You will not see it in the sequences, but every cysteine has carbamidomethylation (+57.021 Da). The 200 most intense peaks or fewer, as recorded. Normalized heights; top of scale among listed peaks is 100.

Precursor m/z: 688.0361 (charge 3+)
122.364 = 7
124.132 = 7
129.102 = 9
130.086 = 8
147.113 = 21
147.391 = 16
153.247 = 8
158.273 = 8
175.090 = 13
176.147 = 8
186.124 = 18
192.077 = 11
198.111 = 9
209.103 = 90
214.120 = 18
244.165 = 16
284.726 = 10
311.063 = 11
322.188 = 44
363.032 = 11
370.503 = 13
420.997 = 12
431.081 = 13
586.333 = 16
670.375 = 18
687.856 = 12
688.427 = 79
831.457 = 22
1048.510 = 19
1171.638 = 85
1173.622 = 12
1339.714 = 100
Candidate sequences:
  AHLSGVSAPAPLTDREEALK [fairly confident, 90%]
Modifications: none
Elemental formula: C89H148N26O30
Error: +0.5 ppm
Explained intensity: 50%
Protein match: Twinfilin (LOC113495027, A0A7E5VM58)
Protein positions: 136-155
Taxon: Trichoplusia ni
Observed mass: 2061.086 Da
Order taken from the database: A1-H2, S4-A8, P9-A10, P11-L19
Identified fragments:
y1-H2O	129.10
y1-NH3	130.09
y1	147.11
b2	209.10
b3	322.19
y12++	670.38
y10	1171.64
y12	1339.71

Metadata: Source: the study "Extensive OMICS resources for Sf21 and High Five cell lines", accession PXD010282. The study's record names Spodoptera frugiperda and Trichoplusia ni. Conditions of this sample: strain: High Five; material: cells; extract: tryptic peptides, high pH reversed-phase prefractionated; method: MaxQuant Andromeda peak list, HCD FTMS. Proteins were subjected to digestion with trypsin. Note that fragments of known charge are reported as if singly charged.